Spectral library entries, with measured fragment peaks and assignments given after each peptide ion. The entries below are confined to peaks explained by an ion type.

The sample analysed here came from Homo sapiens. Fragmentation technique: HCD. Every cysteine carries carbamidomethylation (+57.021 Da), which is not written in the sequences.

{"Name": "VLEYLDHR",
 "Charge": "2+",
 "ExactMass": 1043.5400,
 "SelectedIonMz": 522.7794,
 "mz": [110.072,136.076,157.109,158.093,175.120,185.166,213.161,215.140,243.135,253.094,265.119,293.115,294.168,295.153,312.179,342.204,352.181,388.186,406.199,407.697,416.704,427.206,473.245,540.291,685.347,686.334,703.355,814.389,832.398,945.481],
 "h": [3,4,1,2,18,60,25,8,9,1,4,2,8,2,100,4,3,1,3,9,2,7,4,11,2,2,30,8,42,8],
 "ann": ["imm H","imm Y","y1-H2O","y1-NH3","y1","a2","b2","int(LE-CO)","int(LE)","int(DH)","int(EY-CO)","int(EY)","y2-H2O","y2-NH3","y2","b3","y5^2","int(LEY-H2O)","int(LEY)","y6-H2O^2","y6^2","y3","y7^2","y4","y5-H2O","y5-NH3","y5","y6-H2O","y6","y7"]}
Assignment confidence: 99%

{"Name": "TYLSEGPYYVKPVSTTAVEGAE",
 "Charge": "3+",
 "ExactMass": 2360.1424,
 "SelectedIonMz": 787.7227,
 "mz": [101.071,102.055,129.066,130.050,136.076,143.118,148.060,169.060,169.133,171.113,173.092,187.071,197.128,201.087,201.123,219.097,229.118,237.123,258.108,265.118,276.119,284.162,286.139,357.177,378.202,387.147,405.162,447.226,465.235,504.228,576.265,594.277,633.284,884.943,885.442,920.463,1173.544],
 "h": [8,14,9,14,25,5,100,4,6,5,4,9,4,9,10,41,11,89,11,69,19,4,12,4,17,6,19,4,5,4,7,5,6,5,6,6,5],
 "ann": ["int(GA-CO)","imm E","int(GA)","y1-H2O","imm Y","int(AV-CO)","y1","int(EG-H2O)","int(PV-CO)","int(AV)","int(TA)","int(EG)","int(PV)","y2-H2O","int(LS)","y2","int(VE)","a2","y3-H2O","b2","y3","int(PVS)","int(VEG)","int(AVEG)","b3","y4-H2O","y4","b4-H2O","b4","y5","b5-H2O","b5","b6-H2O","b16-H2O^2","b16-NH3^2","b17-H2O^2","b10"]}
Assignment confidence: 99%